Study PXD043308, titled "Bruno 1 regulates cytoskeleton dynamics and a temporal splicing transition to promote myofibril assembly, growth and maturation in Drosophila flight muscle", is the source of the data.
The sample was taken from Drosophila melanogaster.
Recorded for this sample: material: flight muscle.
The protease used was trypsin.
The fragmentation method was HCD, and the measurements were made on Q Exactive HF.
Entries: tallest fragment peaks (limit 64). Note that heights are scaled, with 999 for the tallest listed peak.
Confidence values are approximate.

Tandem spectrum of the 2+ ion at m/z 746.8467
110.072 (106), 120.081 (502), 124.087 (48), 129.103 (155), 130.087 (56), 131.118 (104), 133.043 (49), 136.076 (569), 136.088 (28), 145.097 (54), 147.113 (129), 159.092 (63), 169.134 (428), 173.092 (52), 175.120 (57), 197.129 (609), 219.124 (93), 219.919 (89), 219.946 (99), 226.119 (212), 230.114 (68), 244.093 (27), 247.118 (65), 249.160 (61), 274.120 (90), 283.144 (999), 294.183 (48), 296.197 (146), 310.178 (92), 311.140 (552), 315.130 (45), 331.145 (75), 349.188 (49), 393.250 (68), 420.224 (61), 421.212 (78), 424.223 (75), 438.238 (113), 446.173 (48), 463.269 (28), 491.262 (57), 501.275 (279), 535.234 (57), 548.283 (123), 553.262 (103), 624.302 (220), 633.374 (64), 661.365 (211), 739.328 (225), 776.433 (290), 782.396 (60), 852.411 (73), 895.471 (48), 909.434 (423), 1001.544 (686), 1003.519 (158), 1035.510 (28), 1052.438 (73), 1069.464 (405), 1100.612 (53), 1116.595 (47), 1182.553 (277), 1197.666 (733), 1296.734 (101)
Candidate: FYLC[Carbamidomethyl]GLDADQYK (confidence 0.99)
Formula: C68H97N15O21S
Calculated mass: 1491.6704 Da
Error: +5.6 ppm
Matched intensity: 50%
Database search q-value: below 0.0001
Taxon: Drosophila melanogaster
Residues whose order the peaks leave open: F1-Y2
Fragment annotation:
m/z 147.113: y1
m/z 310.178: y2
m/z 438.238: y3
m/z 553.262: y4
m/z 624.302: y5
m/z 739.328: y6
m/z 852.411: y7
m/z 909.434: y8
m/z 1069.464: y9
m/z 535.234: y9++
m/z 1182.553: y10
m/z 311.140: b2
m/z 424.223: b3
m/z 129.103: y1-H2O
m/z 130.087: y1-NH3
m/z 420.224: y3-H2O
m/z 421.212: y3-NH3
m/z 1052.438: y9-NH3
m/z 283.144: a2
m/z 244.093: int DQ
m/z 274.120: int LC[Carbamidomethyl]
m/z 315.130: int ADQ
m/z 331.145: int LC[Carbamidomethyl]G
m/z 446.173: int C[Carbamidomethyl]GLD
m/z 120.081: imm F
m/z 133.043: imm C(cam)
m/z 136.076: imm Y
Further peaks fit a co-eluting peptide: VPVPVPQPYEVIR (2+), giving y1 175.120, b2 197.129, b3 296.197, b4 393.250, y6 776.433, y8 1001.544, y9 1100.612, y10 1197.666, y11 1296.734